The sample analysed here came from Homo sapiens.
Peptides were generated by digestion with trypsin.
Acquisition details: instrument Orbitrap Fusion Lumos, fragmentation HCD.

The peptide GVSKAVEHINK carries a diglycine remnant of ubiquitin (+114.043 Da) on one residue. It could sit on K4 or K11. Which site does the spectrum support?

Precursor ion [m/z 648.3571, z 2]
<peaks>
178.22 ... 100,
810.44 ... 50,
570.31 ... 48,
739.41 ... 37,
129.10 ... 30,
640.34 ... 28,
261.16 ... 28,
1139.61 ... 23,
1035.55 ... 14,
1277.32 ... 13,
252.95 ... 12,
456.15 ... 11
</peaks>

The site is K4, and the peptide is written GVSK(+114.04)AVEHINK. A fit to y5 at 640.34, y6 at 739.41 and y7 at 810.44 is obtained with K4 and not with K11.

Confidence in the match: 99%
Assigned peaks: a2 at 129.10, y2 at 261.16, y9++ at 570.31, y5 at 640.34, y6 at 739.41, y7 at 810.44, b9 at 1035.55, y9 at 1139.61